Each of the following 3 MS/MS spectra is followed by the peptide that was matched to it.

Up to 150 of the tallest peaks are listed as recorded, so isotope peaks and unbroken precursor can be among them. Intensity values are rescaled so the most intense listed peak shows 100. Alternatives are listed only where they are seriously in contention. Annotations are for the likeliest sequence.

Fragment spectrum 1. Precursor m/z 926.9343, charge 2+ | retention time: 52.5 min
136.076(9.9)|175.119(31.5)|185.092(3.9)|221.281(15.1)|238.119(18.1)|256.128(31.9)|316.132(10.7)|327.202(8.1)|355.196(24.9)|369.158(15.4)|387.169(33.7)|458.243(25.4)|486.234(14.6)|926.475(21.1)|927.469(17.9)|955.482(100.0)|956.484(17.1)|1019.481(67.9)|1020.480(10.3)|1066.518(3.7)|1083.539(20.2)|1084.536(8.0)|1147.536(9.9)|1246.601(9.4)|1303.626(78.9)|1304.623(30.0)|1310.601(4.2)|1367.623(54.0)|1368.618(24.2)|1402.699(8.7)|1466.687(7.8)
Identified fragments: 136.076 Imm-Y, 175.119 y1, 185.092 int. PS, 238.119 int. PSA-H2O, 256.128 int. PSA, 316.132 b3, 355.196 int. PSAV, 369.158 b4-H2O, 387.169 b4, 458.243 a5, 486.234 b5, 955.482 y9-CH4SO, 956.484 y9-CH4SO+i, 1019.481 y9, 1020.480 y9+i, 1083.539 y10-CH4SO, 1084.536 y10-CH4SO+i, 1147.536 y10, 1246.601 y11-CH4SO, 1303.626 y12-CH4SO, 1304.623 y12-CH4SO+i, 1310.601 y11, 1367.623 y12, 1368.618 y12+i, 1402.699 y13-CH4SO, 1466.687 y13
Hits:
1. MPSAVGYQPTLAEEM(ox)GR (prob. 90%)
Theoretical neutral mass: 1851.8495 Da
Error: +2.4 ppm
Explained intensity: 91%
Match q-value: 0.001
Precursor neutral mass: 1851.854 Da

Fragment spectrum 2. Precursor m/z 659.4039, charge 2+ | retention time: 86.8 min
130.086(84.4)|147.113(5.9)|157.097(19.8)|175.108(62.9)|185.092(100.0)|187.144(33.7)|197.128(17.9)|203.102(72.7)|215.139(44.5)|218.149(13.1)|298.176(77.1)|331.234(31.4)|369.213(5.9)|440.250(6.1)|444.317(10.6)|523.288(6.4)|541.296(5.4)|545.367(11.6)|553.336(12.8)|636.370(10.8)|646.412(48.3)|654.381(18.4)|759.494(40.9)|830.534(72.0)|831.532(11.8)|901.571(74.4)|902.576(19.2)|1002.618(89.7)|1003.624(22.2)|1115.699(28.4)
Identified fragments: 130.086 y1-NH3, 147.113 y1, 175.108 a2, 185.092 b2-H2O, 187.144 int. TL-CO, 197.128 int. TL-H2O, 203.102 b2, 215.139 int. TL, 218.149 y2, 298.176 b3-H2O, 331.234 y3, 444.317 y4, 541.296 b6-H2O, 545.367 y5, 646.412 y6, 654.381 b7-H2O, 759.494 y7, 830.534 y8, 831.532 y8+i, 901.571 y9, 902.576 y9+i, 1002.618 y10, 1003.624 y10+i, 1115.699 y11
Hits:
1. TTLTAALTTILAK (prob. 99%)
Theoretical neutral mass: 1316.7915 Da
Error: +1.3 ppm
Explained intensity: 94%
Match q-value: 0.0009
Precursor neutral mass: 1316.793 Da

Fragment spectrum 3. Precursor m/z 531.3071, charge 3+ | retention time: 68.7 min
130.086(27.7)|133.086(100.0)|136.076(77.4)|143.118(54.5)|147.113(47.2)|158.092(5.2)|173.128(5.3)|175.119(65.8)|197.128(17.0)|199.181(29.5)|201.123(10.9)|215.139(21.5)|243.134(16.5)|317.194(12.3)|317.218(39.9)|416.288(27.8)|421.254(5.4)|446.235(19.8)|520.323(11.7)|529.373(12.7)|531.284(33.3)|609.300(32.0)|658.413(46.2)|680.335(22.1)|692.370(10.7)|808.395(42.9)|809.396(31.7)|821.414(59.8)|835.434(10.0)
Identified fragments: 130.086 y1-NH3, 143.118 a2, 147.113 y1, 215.139 int. EI-CO, 243.134 int. EI, 317.218 y3, 416.288 y4, 421.254 b4, 520.323 b5, 529.373 y5, 658.413 y6, 692.370 b7, 821.414 b8
Hits:
1. GIIHVGDEIEIVGLK (prob. 99%)
Theoretical neutral mass: 1590.8981 Da
Error: +0.9 ppm
Explained intensity: 43%
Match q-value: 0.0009
Precursor neutral mass: 1590.899 Da

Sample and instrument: Digestion protease: trypsin. The mass spectrometer was Q Exactive.